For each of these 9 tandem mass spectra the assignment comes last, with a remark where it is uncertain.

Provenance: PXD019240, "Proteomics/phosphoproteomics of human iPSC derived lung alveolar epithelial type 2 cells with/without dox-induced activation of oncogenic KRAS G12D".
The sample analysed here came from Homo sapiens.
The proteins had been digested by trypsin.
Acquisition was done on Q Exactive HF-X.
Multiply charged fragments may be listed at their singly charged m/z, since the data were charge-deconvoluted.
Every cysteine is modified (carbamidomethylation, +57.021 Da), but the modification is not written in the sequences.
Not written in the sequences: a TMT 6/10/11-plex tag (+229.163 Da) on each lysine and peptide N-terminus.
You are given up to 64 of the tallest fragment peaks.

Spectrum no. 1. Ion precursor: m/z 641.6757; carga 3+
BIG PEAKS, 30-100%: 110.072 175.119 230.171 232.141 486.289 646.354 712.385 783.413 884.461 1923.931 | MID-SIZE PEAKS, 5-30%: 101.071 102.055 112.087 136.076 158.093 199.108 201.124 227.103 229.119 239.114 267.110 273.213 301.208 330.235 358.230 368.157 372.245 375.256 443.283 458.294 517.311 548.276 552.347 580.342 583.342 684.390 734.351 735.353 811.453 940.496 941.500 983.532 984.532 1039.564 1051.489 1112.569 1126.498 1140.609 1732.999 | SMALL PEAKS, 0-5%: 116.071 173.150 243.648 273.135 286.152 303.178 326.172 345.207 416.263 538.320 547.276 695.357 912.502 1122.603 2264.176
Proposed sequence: QQPEVEVTHETLQR 0.99
Error: -0.4 ppm
Explained intensity: 71%
Protein's organism: Homo sapiens
Interpreted peaks: 175.12 = y1 | 303.18 = y2 | 416.26 = y3 | 517.31 = y4 | 646.35 = y5 | 783.41 = y6 | 884.46 = y7 | 983.53 = y8 | 1112.57 = y9 | 358.23 = b1 | 486.29 = b2 | 583.34 = b3 | 712.39 = b4 | 811.45 = b5 | 940.50 = b6 | 1039.56 = b7 | 1140.61 = b8 | 158.09 = y1-NH3 | 286.15 = y2-NH3 | 548.28 = y9-NH3²⁺ | 695.36 = b4-NH3 | 1122.60 = b8-H2O | 330.24 = a1 | 458.29 = a2 | 684.39 = a4 | 912.50 = a6 | 199.11 = internal PE-CO | 201.12 = internal VT | 227.10 = internal PE | 229.12 = internal EV | 239.11 = internal TH | 267.11 = internal HE | 326.17 = internal PEV | 368.16 = internal THE | 101.07 = Q immonium | 102.06 = E immonium | 110.07 = H immonium | 112.09 = R-NH3 immonium | 230.17 = intact tag

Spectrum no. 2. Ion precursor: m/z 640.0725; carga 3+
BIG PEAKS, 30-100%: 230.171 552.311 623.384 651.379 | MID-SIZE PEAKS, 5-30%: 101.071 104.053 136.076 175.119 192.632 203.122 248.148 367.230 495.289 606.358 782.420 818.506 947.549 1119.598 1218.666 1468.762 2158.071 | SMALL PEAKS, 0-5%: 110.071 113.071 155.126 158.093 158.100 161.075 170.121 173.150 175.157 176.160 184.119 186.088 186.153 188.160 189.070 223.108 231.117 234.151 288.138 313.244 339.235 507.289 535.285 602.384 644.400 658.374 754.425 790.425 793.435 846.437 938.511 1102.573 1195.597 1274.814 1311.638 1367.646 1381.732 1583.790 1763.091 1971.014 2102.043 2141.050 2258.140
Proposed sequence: IGIMPGHIHKK 0.60
Interpreted peaks: 1274.81 = y7 | 644.40 = b4 | 104.05 = M immonium | 110.07 = H immonium | 230.17 = intact tag

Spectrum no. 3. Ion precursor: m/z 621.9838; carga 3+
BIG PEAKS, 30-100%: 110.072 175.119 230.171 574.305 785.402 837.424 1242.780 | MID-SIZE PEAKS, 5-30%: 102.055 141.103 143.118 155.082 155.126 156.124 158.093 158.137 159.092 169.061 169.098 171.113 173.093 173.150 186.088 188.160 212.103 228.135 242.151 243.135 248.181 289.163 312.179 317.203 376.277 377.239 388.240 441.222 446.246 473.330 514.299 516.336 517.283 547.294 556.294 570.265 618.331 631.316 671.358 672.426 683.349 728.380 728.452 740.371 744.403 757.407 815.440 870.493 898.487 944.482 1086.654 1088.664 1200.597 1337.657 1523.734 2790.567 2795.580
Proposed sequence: SAEGPGGLEPGLEEHR 0.99
Error: -1.6 ppm
Explained intensity: 51%
Protein's organism: Homo sapiens
Interpreted peaks: 175.12 = y1 | 312.18 = y2 | 441.22 = y3 | 570.27 = y4 | 683.35 = y5 | 740.37 = y6 | 837.42 = y7 | 317.20 = b1 | 388.24 = b2 | 517.28 = b3 | 574.31 = b4 | 671.36 = b5 | 728.38 = b6 | 785.40 = b7 | 898.49 = b8 | 158.09 = y1-NH3 | 556.29 = b4-H2O | 757.41 = a7 | 870.49 = a8 | 212.10 = internal GPG | 228.14 = internal GGL | 102.06 = E immonium | 110.07 = H immonium | 230.17 = intact tag

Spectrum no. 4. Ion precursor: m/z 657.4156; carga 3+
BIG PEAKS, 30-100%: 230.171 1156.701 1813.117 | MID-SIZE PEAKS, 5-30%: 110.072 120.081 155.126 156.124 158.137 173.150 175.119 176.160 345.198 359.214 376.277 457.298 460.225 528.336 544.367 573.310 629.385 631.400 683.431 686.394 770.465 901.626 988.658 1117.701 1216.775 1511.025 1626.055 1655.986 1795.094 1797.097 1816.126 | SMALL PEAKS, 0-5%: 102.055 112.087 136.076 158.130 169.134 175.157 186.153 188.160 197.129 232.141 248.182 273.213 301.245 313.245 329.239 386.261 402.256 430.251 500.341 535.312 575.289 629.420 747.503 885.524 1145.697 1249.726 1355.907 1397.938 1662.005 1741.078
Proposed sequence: DDILINRPAKK 0.99
Error: -2.2 ppm
Explained intensity: 32%
Protein's organism: Homo sapiens
Interpreted peaks: 376.28 = y1 | 901.63 = y4 | 1397.94 = y8 | 1511.03 = y9 | 1626.06 = y10 | 345.20 = b1 | 460.23 = b2 | 573.31 = b3 | 686.39 = b4 | 535.31 = b7²⁺ | 747.50 = y9-NH3²⁺ | 112.09 = R-NH3 immonium | 230.17 = intact tag

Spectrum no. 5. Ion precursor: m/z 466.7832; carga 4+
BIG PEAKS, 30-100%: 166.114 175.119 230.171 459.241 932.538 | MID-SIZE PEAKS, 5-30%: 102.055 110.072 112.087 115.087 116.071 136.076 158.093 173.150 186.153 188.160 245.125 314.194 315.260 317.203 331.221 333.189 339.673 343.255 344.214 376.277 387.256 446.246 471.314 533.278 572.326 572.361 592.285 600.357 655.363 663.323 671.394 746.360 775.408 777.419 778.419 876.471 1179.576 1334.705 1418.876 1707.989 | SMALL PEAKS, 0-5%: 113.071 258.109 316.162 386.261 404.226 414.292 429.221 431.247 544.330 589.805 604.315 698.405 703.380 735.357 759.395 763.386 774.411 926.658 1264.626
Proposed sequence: SESAEELKKR 0.90
Error: +0.2 ppm
Explained intensity: 30%
Protein's organism: Homo sapiens
Interpreted peaks: 175.12 = y1 | 1418.88 = y8 | 317.20 = b1 | 446.25 = b2 | 533.28 = b3 | 604.32 = b4 | 158.09 = y1-NH3 | 102.06 = E immonium | 112.09 = R-NH3 immonium | 230.17 = intact tag

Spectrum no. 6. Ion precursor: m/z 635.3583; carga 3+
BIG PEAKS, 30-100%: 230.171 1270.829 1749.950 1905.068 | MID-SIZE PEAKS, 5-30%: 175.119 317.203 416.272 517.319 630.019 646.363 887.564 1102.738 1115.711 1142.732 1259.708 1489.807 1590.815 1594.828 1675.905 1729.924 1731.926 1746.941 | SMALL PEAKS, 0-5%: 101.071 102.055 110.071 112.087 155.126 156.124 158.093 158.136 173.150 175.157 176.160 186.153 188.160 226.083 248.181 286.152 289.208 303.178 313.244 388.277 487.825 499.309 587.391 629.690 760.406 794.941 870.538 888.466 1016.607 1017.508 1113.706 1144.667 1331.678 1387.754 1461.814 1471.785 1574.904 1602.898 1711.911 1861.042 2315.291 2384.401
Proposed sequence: SVTENQENKLQR 0.99
Error: +0.1 ppm
Explained intensity: 28%
Protein's organism: Homo sapiens
Interpreted peaks: 175.12 = y1 | 303.18 = y2 | 887.56 = y5 | 1016.61 = y6 | 1144.67 = y7 | 1387.75 = y9 | 317.20 = b1 | 416.27 = b2 | 517.32 = b3 | 646.36 = b4 | 760.41 = b5 | 888.47 = b6 | 1017.51 = b7 | 158.09 = y1-NH3 | 286.15 = y2-NH3 | 870.54 = y5-NH3 | 499.31 = b3-H2O | 1471.79 = b9-NH3 | 289.21 = a1 | 388.28 = a2 | 629.69 = p-NH3³⁺ | 101.07 = Q immonium | 102.06 = E immonium | 112.09 = R-NH3 immonium | 230.17 = intact tag | 630.02 = p-NH3³⁺+i

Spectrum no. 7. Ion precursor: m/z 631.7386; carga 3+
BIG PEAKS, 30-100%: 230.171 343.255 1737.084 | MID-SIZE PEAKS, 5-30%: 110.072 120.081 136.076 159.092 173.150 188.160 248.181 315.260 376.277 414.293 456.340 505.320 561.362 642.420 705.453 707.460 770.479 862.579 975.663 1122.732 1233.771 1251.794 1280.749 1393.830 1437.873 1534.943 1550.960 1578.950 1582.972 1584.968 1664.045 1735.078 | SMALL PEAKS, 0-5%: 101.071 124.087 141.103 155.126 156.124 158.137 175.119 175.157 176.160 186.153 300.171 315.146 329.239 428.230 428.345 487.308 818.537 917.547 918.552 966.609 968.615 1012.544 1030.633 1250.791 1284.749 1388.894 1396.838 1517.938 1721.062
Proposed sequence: IIWQFIKEK picked at isotope +1 0.90
Explained intensity: 53%
Interpreted peaks: 376.28 = y1 | 505.32 = y2 | 862.58 = y3 | 975.66 = y4 | 1122.73 = y5 | 1250.79 = y6 | 343.26 = b1 | 456.34 = b2 | 642.42 = b3 | 770.48 = b4 | 917.55 = b5 | 1030.63 = b6 | 487.31 = y2-H2O | 1233.77 = y6-NH3 | 315.26 = a1 | 428.35 = a2 | 428.23 = internal IWQ | 101.07 = Q immonium | 120.08 = F immonium | 159.09 = W immonium | 230.17 = intact tag | 918.55 = b5+i | 1251.79 = y6+i
Probable second peptide in the scan: LLKYLEAVEK, charge 3, m/z 631.74; its peaks: 1388.89 = b8 | 1437.87 = y8 | 1517.94 = b9 | 1550.96 = y9

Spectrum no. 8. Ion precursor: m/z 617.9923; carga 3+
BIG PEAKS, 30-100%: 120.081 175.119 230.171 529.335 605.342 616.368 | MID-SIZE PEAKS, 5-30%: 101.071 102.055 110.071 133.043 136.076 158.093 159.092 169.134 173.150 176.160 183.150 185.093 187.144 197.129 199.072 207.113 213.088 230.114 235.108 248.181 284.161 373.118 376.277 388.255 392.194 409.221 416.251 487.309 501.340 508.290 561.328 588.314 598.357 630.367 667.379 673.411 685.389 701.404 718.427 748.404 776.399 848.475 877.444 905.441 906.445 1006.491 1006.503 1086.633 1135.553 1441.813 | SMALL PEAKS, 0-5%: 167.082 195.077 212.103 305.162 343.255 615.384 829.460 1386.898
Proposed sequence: WLSCETQLPVSFR 0.99
Error: -0.1 ppm
Explained intensity: 74%
Protein's organism: Homo sapiens
Interpreted peaks: 175.12 = y1 | 409.22 = y3 | 508.29 = y4 | 605.34 = y5 | 718.43 = y6 | 416.25 = b1 | 529.34 = b2 | 616.37 = b3 | 776.40 = b4 | 905.44 = b5 | 1006.49 = b6 | 158.09 = y1-NH3 | 305.16 = y2-NH3 | 392.19 = y3-NH3 | 588.31 = y5-NH3 | 701.40 = y6-NH3 | 829.46 = y7-NH3 | 598.36 = b3-H2O | 388.26 = a1 | 501.34 = a2 | 748.40 = a4 | 877.44 = a5 | 169.13 = internal PV-CO | 197.13 = internal PV | 207.11 = internal SF-CO | 212.10 = internal TQ-H2O | 230.11 = internal TQ | 235.11 = internal SF | 284.16 = internal PVS | 101.07 = Q immonium | 102.06 = E immonium | 120.08 = F immonium | 133.04 = C(cam) immonium | 159.09 = W immonium | 230.17 = intact tag

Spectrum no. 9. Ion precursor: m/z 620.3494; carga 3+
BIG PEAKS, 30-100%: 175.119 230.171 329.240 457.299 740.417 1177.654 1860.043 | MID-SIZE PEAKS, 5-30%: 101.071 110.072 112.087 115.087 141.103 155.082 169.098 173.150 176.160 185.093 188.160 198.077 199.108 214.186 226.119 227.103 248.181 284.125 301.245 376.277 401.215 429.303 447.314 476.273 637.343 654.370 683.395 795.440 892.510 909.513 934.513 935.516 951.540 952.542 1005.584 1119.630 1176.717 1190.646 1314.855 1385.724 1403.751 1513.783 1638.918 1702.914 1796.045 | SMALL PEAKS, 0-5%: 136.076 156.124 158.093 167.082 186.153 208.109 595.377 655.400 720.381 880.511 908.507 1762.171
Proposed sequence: VQPEGPAPSLPRPER 0.99
Error: -0.0 ppm
Explained intensity: 52%
Protein's organism: Homo sapiens
Interpreted peaks: 175.12 = y1 | 401.22 = y3 | 654.37 = y5 | 951.54 = y8 | 476.27 = y8²⁺ | 1119.63 = y10 | 329.24 = b1 | 457.30 = b2 | 683.40 = b4 | 740.42 = b5 | 908.51 = b7 | 158.09 = y1-NH3 | 637.34 = y5-NH3 | 934.51 = y8-NH3 | 1385.72 = y13-NH3 | 1513.78 = y14-NH3 | 301.25 = a1 | 429.30 = a2 | 655.40 = a4 | 880.51 = a7 | 226.12 = internal GPA | 284.13 = internal PEG | 101.07 = Q immonium | 112.09 = R-NH3 immonium | 230.17 = intact tag